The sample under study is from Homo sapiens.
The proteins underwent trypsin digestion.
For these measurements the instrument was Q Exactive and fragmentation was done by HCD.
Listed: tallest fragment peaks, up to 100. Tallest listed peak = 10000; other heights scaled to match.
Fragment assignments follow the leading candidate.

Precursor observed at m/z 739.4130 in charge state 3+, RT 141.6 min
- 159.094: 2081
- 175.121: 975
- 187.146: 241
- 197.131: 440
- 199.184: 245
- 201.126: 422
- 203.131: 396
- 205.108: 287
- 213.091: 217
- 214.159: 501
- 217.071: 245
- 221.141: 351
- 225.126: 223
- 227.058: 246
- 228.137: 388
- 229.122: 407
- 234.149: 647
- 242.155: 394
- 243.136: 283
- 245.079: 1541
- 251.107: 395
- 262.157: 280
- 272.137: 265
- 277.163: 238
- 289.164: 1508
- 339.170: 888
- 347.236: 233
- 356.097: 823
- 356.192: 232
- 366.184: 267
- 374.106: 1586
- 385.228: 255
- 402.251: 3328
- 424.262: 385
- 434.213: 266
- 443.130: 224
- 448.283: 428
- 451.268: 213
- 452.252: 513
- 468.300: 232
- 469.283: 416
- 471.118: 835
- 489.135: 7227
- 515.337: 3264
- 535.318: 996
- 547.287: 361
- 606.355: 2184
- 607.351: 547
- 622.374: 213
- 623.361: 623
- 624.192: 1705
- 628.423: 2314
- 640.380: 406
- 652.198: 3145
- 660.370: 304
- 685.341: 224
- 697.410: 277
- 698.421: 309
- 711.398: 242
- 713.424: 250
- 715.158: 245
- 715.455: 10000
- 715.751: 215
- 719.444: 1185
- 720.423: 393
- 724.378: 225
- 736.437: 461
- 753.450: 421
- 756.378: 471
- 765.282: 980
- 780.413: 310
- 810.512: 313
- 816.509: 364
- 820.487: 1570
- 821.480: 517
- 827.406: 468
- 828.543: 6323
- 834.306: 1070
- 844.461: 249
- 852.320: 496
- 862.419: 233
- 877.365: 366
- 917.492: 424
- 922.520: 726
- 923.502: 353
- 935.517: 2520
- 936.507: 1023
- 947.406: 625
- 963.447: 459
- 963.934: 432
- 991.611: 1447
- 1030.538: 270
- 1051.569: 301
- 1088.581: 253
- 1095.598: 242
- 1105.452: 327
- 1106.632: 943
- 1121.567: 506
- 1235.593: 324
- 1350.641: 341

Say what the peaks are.
234.15 = y2 +SK, 347.24 = y3 +L, 448.28 = y4 +T, 535.32 = y5 +S, 606.36 = y6 +A, 719.44 = y7 +L, 820.49 = y8 +T, 935.52 = y9 +D, 1121.57 = y10 +W, 1350.64 = y12 +DN, 242.16 = b2 +QL, 356.19 = b3 +N, 469.28 = b4 +L, 640.38 = b5 +K[Carbamyl], 753.45 = b6 +L, 1095.60 = b9 +LDN, 917.49 = y9-18, 780.41 = y14-17^2+, 922.52 = y16-17^2+, 225.13 = b2-17, 339.17 = b3-17, 451.27 = b4-18, 452.25 = b4-17, 622.37 = b5-18, 623.36 = b5-17, 736.44 = b6-17, 214.16 = a2, 159.09 = imm W

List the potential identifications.
- QLNLK[Carbamyl]LLDNWDTLASTLSK, 0.90

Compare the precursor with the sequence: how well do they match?
m/z calculated: 739.4022. Resulting error: +14.6 ppm.

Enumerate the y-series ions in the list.
y2, y3, y4, y5, y6, y7, y8, y9, y10 and y12.

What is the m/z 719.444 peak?
m/z 719.444 is identified as y7, representing the last 7 residues (LASTLSK), charge 1+.

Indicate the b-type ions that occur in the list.
b2, b3, b4, b5, b6 and b9.